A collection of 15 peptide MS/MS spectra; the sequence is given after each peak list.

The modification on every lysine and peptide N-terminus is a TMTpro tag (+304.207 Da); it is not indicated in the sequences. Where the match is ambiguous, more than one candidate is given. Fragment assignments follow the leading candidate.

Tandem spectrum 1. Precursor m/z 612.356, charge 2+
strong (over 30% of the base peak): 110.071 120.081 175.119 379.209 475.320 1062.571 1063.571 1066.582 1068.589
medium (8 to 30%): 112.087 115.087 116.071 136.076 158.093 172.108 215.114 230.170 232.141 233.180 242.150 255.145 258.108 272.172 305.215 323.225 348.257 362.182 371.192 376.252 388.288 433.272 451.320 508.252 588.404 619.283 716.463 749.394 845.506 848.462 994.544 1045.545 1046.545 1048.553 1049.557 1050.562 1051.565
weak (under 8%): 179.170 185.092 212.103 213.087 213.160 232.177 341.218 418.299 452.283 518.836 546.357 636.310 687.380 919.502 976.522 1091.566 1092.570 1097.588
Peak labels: imm R-NH3 at 112.087, imm F at 120.081, y1-NH3 at 158.093, y1 at 175.119, y2-NH3 at 215.114, y2 at 232.141, whole tag at 305.215, internal VLQ at 341.218, a1 at 348.257, y3-NH3 at 362.182, internal LQE at 371.192, b1 at 376.252, y3 at 379.209, b2 at 475.320, y4 at 508.252, b3 at 588.404, y5-NH3 at 619.283, y5 at 636.310, b4 at 716.463, y6 at 749.394, b5 at 845.506, y7 at 848.462
Ranking: {"AVLQEFGR": "confident, 99%"}
Explained intensity: 40% | Observed mass: 1222.697 Da

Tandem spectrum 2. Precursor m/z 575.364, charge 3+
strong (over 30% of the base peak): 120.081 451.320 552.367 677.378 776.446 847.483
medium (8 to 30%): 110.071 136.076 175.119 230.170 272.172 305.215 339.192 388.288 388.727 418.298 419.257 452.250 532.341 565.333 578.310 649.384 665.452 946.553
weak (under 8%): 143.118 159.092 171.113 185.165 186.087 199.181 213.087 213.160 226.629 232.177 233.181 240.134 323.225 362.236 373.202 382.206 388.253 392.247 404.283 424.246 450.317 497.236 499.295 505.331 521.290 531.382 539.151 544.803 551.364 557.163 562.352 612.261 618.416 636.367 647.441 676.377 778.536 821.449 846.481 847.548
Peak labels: internal VA-CO at 143.118, internal VA at 171.113, internal VL-CO at 185.165, internal VL at 213.160, whole tag at 305.215, b1 at 392.247, y1 at 451.320, b2 at 521.290, y2 at 552.367, b3 at 578.310, y3-H2O at 647.441, a4 at 649.384, y3 at 665.452, b4 at 677.378, b5 at 776.446, y4 at 778.536, b6 at 847.483, b7 at 946.553
Ranking: {"SEGVVAVLLTK": "confident, 99%"}
Explained intensity: 53% | Observed mass: 1723.070 Da

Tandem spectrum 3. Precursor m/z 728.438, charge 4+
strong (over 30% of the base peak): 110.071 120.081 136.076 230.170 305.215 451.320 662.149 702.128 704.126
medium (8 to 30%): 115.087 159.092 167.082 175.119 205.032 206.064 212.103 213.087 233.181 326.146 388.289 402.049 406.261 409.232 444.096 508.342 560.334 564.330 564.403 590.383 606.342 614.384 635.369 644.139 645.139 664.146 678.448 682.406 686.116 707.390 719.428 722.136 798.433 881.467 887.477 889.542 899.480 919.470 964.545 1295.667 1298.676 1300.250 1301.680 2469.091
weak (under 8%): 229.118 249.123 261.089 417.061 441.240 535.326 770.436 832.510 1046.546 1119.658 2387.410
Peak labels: whole tag at 305.215, b1 at 406.261, y1 at 451.320, y2 at 508.342, y7^2 at 560.334, b3 at 590.383, b4 at 719.428, b5 at 832.510, y7 at 1119.658
Ranking: {"TLAEIAKVELDNMPLRGK": "fairly confident, 90%"}
Explained intensity: 17% | Observed mass: 2909.723 Da

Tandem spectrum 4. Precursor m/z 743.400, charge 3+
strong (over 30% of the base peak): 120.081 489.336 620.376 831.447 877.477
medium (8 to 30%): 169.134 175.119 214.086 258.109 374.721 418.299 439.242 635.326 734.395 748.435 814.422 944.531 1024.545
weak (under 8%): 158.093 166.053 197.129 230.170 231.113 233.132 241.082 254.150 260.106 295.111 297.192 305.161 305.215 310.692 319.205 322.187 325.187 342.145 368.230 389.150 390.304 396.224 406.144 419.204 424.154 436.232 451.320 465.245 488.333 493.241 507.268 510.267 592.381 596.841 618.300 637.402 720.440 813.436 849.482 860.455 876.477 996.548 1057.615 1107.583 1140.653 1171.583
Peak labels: imm F at 120.081, y1-NH3 at 158.093, internal PV-CO at 169.134, y1 at 175.119, internal PV at 197.129, internal PVG at 254.150, internal QE at 258.109, internal MQ at 260.106, internal FM[Oxidation] at 295.111, y2-NH3 at 305.161, whole tag at 305.215, y2 at 322.187, internal PVGA at 325.187, internal MQE at 389.150, a1 at 390.304, internal PVGAA at 396.224, internal EFM[Oxidation]-H2O at 406.144, b1 at 418.299, y3-NH3 at 419.204, internal EFM[Oxidation] at 424.154, y3 at 436.232, b2 at 489.336, y4 at 507.268, internal PVGAAN at 510.267, a3 at 592.381, y6-NH3 at 618.300, b3 at 620.376, y6 at 635.326, a4 at 720.440, y7 at 734.395, b4 at 748.435, y8-NH3 at 814.422, y8 at 831.447, a5 at 849.482, b5-NH3 at 860.455, b5 at 877.477, y9 at 944.531, a6 at 996.548, b6 at 1024.545, y10 at 1057.615, b7-CH4SO at 1107.583, y11-CH4SO at 1140.653, b7 at 1171.583
Ranking: {"LAMQEFM[Oxidation]ILPVGAANFR": "confident, 99%"}
Explained intensity: 85% | Observed mass: 2227.178 Da

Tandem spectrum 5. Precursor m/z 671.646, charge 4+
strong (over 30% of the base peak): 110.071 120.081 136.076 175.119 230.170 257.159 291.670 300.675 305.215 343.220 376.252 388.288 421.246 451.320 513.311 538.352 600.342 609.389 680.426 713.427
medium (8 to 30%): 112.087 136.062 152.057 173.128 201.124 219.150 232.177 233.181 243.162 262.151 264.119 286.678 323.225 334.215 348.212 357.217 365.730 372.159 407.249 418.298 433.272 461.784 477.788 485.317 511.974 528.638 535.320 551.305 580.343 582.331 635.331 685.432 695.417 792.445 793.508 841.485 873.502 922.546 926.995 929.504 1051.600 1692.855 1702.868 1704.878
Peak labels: imm H at 110.071, internal SI-CO at 173.128, internal SI at 201.124, b2^2 at 257.159, b3-H2O^2 at 291.670, b3^2 at 300.675, whole tag at 305.215, b4-H2O^2 at 348.212, b4^2 at 357.217, b1 at 376.252, b5^2 at 421.246, y1 at 451.320, y6^2 at 461.784, b6^2 at 477.788, a2 at 485.317, b8^3 at 511.974, b2 at 513.311, y2 at 538.352, b7^2 at 551.305, internal M[Oxidation]K at 580.343, b3-H2O at 582.331, b3 at 600.342, y3 at 609.389, y4 at 680.426, a4 at 685.432, y13^3 at 695.417, b4 at 713.427, y5 at 793.508, b5 at 841.485, y6 at 922.546, y7 at 1051.600
Ranking: {"AHSIQIM[Oxidation]KVEEIAASK": "confident, 99%"}
Explained intensity: 63% | Observed mass: 2682.555 Da

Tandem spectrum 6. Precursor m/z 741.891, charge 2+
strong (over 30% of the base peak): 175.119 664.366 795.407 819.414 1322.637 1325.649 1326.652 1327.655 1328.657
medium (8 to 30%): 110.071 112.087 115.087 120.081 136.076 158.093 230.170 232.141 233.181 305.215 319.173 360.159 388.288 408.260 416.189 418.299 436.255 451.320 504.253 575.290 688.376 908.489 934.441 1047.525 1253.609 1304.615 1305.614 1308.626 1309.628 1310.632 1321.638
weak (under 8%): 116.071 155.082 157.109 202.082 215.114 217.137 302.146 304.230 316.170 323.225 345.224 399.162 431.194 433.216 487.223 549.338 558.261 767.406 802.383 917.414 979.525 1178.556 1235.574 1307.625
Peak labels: imm R-NH3 at 112.087, y1-H2O at 157.109, y1-NH3 at 158.093, y1 at 175.119, internal NS at 202.082, y2-NH3 at 215.114, y2 at 232.141, y3-NH3 at 302.146, whole tag at 305.215, internal MLA at 316.170, y3 at 319.173, internal IDM at 360.159, a1 at 408.260, y4-NH3 at 416.189, internal DMLA at 431.194, y4 at 433.216, b1 at 436.255, y5-NH3 at 487.223, y5 at 504.253, b2 at 549.338, y6-NH3 at 558.261, y6 at 575.290, b3 at 664.366, y7 at 688.376, b4 at 795.407, y8-NH3 at 802.383, y8 at 819.414, b5 at 908.489, y9-NH3 at 917.414, y9 at 934.441, b6 at 979.525, y10 at 1047.525
Ranking: {"MIDMLAANSGR": "confident, 99%"}
Explained intensity: 48% | Observed mass: 1481.767 Da

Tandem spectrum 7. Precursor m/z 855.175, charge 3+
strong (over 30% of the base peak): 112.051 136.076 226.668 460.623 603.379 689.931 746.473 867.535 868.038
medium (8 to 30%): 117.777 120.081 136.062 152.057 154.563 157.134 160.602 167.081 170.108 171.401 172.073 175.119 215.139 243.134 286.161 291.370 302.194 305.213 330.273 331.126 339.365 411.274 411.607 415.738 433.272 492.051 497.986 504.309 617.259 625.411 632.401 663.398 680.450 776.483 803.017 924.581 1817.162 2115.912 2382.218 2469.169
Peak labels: whole tag at 305.213, b1 at 433.272, b2 at 504.309, b3 at 603.379, b6^2 at 625.411, internal TKE at 663.398, b7^2 at 689.931, b8^2 at 746.473, internal ITKE at 776.483, b9^2 at 803.017, b10^2 at 867.535, b10^2 iso1 at 868.038
Ranking: {"QAVITKELIEIISGAAALD": "fairly confident, 90%"}
Explained intensity: 45% | Observed mass: 2562.503 Da

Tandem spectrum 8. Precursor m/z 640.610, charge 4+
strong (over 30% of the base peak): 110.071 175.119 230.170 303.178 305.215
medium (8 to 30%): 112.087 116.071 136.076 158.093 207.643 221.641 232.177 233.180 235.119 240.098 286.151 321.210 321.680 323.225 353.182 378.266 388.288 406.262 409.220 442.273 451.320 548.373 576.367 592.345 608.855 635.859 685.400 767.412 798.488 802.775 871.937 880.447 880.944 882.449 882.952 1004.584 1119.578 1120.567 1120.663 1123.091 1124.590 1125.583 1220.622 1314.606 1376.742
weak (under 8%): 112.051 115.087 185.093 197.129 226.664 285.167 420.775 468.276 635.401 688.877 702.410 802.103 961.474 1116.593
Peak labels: imm R-NH3 at 112.087, y1-NH3 at 158.093, y1 at 175.119, y2-H2O at 285.167, y2-NH3 at 286.151, y2 at 303.178, whole tag at 305.215, a1 at 378.266, b1 at 406.262, b5^2 at 592.345, b6^2 at 635.859, y10^2 at 688.877, internal PGKD at 702.410, y6 at 1004.584, y10 at 1376.742
Ranking: {"TKETDSPSTPGKDQR": "fairly confident, 90%"}
Explained intensity: 34% | Observed mass: 2558.411 Da

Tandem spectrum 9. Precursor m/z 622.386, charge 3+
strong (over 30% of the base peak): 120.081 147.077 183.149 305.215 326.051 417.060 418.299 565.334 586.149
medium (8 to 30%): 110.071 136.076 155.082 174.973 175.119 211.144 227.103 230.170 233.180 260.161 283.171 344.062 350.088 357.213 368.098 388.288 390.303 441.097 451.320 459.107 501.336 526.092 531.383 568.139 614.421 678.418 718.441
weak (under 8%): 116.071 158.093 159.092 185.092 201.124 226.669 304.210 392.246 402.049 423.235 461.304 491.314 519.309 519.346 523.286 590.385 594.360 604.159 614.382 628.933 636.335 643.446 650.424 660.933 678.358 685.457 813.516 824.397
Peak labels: y1 at 147.077, y2 at 260.161, whole tag at 305.215, y3 at 357.213, a1 at 390.303, b1 at 418.299, b2-CH4SO at 501.336, b2 at 565.334, b3-CH4SO at 614.421, internal PLK at 643.446, a3 at 650.424, b6^2 at 660.933, b3 at 678.418, internal KTSP at 718.441
Ranking: {"IM[Oxidation]IPLKTSPLQ": "confident, 99%"}
Explained intensity: 28% | Observed mass: 1864.136 Da

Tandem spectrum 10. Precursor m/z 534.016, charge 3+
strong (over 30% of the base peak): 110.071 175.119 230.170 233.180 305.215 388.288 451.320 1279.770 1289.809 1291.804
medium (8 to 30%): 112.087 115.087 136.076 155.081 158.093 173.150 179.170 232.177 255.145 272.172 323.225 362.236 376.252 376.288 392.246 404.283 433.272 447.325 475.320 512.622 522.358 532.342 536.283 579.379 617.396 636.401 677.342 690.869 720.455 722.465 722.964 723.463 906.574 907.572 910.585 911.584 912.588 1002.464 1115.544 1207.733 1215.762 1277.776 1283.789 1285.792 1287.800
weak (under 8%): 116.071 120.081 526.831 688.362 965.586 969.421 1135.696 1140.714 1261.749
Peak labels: whole tag at 305.215, b1 at 362.236, a2 at 447.325, y1 at 451.320, b2 at 475.320, y2 at 522.358, b3 at 532.342, y3 at 579.379, y4 at 636.401
Ranking: {"GLGKGGAK": "fairly confident, 90%"}
Explained intensity: 19% | Observed mass: 1599.026 Da

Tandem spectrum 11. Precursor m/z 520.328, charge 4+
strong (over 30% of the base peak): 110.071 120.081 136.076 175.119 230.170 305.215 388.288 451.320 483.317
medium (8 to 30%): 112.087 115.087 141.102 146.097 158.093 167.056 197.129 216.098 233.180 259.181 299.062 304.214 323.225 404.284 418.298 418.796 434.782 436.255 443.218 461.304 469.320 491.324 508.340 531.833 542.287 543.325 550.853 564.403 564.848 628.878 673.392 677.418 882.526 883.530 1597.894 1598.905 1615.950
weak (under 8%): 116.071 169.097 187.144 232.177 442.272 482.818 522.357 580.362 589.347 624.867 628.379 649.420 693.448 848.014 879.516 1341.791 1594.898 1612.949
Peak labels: imm R-NH3 at 112.087, imm F at 120.081, y1-NH3 at 158.093, y1 at 175.119, y2^2 at 304.214, whole tag at 305.215, b2^2 at 434.782, y4^2 at 442.272, b3^2 at 491.324, y4 at 883.530, y8 at 1341.791
Ranking: {"KMILTFEKR": "confident, 99%"}
Explained intensity: 25% | Observed mass: 2077.283 Da

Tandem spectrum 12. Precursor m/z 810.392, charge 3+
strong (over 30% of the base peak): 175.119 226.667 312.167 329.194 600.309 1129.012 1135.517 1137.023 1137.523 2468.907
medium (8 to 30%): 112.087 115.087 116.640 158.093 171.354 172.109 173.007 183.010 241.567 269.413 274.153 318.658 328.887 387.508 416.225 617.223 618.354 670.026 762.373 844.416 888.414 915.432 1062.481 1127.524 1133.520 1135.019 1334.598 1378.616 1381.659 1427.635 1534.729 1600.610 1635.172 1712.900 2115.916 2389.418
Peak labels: imm R-NH3 at 112.087, y1-NH3 at 158.093, y1 at 175.119, y3-NH3 at 312.167, y3 at 329.194, y4 at 416.225, y6 at 600.309, b3-NH3 at 618.354, b12-H2O^2 at 762.373, y9 at 888.414, b15^2 at 915.432, y11 at 1062.481, y12 at 1133.520, y14 at 1334.598, y16 at 1534.729
Ranking: {"SSRMETVSNASSSSNPSSPGR": "fairly confident, 90%"}
Explained intensity: 34% | Observed mass: 2428.154 Da

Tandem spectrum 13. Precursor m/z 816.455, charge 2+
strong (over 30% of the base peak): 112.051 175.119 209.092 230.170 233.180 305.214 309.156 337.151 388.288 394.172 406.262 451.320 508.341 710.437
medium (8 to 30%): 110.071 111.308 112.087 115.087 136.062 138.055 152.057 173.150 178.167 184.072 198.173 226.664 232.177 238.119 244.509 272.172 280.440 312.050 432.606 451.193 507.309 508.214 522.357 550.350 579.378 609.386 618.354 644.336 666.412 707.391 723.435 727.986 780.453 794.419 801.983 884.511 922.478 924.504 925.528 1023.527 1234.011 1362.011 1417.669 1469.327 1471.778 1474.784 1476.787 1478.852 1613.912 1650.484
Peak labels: whole tag at 305.214, b1 at 406.262, y1 at 451.320, b2 at 507.309, y2 at 508.341, a3 at 550.350, y3 at 609.386, b4 at 707.391, y4 at 710.437, b5 at 794.419, b6 at 922.478, y6 at 925.528, b7 at 1023.527
Ranking: {"TTAESQTTGK": "confident, 99%"}
Explained intensity: 28% | Observed mass: 1630.895 Da

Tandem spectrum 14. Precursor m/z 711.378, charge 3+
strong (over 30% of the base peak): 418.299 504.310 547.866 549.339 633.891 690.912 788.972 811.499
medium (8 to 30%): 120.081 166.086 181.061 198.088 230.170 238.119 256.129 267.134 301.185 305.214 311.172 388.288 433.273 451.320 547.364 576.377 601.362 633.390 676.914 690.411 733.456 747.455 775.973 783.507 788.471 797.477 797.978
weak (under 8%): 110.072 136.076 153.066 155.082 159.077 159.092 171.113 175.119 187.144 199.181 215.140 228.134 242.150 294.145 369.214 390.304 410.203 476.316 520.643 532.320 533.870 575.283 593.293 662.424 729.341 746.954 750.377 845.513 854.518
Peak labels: imm F at 120.081, y1 at 166.086, internal PTG-H2O at 238.119, internal PTG at 256.129, y2 at 267.134, whole tag at 305.214, internal LPTG at 369.214, b1 at 433.273, a2 at 476.316, b2 at 504.310, y6-H2O at 575.283, y6 at 593.293, b3 at 601.362, a5 at 783.507, b5 at 811.499
Ranking: {"QAPPLPTGLSASDPGTATF": "fairly confident, 90%"}
Explained intensity: 28% | Observed mass: 2131.112 Da

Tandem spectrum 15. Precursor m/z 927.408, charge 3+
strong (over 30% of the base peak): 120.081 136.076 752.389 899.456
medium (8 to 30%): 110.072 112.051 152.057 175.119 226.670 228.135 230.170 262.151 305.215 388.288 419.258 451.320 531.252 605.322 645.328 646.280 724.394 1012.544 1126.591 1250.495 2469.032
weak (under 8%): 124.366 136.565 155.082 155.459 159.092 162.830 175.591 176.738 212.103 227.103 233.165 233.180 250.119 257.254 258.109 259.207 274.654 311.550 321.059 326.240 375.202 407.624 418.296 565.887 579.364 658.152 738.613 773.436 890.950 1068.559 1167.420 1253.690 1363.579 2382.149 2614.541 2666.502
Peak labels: imm F at 120.081, imm Y at 136.076, y1 at 175.119, internal LN at 228.135, y2 at 262.151, whole tag at 305.215, internal FLN at 375.202, b1 at 419.258, y5-CH4SO at 531.252, b3 at 605.322, y6-CH4SO at 646.280, a4 at 724.394, b4 at 752.389, b5 at 899.456, b6 at 1012.544, b7 at 1126.591, y11-CH4SO at 1167.420
Ranking: {"NEGFFLNYLFSGM[Oxidation]DDDGM[Oxidation]ESR": "fairly confident, 90%"}
Explained intensity: 58% | Observed mass: 2779.202 Da

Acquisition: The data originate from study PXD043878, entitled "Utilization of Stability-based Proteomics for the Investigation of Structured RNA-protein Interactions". This one is from Homo sapiens. The sample: strain: LNCaP; material: nuclear lysate. Peptides were generated by digestion with trypsin. Fragmentation by HCD; spectra measured on Orbitrap Exploris 480.